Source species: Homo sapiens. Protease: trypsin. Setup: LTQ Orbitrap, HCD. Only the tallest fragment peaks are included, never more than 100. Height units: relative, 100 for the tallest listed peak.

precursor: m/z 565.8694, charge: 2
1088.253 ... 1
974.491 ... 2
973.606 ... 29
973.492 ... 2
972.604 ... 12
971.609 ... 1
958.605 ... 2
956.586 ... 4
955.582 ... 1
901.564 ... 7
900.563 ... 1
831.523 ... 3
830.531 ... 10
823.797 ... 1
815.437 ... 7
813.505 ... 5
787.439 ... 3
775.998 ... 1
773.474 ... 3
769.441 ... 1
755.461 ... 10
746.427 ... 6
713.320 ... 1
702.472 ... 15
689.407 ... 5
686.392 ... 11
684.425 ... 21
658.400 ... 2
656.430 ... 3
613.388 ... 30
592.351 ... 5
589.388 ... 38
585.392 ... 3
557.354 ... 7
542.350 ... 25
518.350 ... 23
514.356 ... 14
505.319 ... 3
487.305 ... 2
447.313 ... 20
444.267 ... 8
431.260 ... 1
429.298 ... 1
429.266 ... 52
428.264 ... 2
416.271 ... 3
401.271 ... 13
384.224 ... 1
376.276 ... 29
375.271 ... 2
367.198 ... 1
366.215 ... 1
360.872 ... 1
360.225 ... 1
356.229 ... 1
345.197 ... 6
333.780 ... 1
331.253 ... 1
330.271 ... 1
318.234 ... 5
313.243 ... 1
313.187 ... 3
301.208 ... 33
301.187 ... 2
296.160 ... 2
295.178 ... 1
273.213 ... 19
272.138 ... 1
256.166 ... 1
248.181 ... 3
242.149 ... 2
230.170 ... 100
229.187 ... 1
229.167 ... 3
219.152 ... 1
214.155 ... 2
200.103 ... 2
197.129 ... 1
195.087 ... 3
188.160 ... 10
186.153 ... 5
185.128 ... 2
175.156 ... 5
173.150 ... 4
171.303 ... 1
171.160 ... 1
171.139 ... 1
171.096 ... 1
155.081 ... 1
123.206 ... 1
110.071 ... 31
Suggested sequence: (+229.16)-AQIAAAK(+229.16)
Confidence: very strong
Elemental formula: C45[13C]8H93N11[15N]2O13; Monoisotopic mass: 1129.7225 Da; Explained intensity: 66%; Bond coverage: 6 of 6; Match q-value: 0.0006; Protein match: HEAT repeat-containing protein 5B (HEATR5B, Q9P2D3); Species: Homo sapiens
Matched peaks: 185.128 (internal IA); 214.155 (internal QI-CO); 230.170 (cleaved tag); 242.149 (internal QI); 256.166 (internal IAA); 273.213 (a1); 301.208 (b1); 313.187 (internal QIA); 376.276 (y1); 384.224 (internal QIAA); 401.271 (a2); 429.266 (b2); 447.313 (y2); 514.356 (a3); 518.350 (y3); 542.350 (b3); 557.354 (p-NH3++); 585.392 (a4); 589.388 (y4); 613.388 (b4); 656.430 (a5); 684.425 (b5); 702.472 (y5); 755.461 (b6); 813.505 (y6-NH3); 830.531 (y6)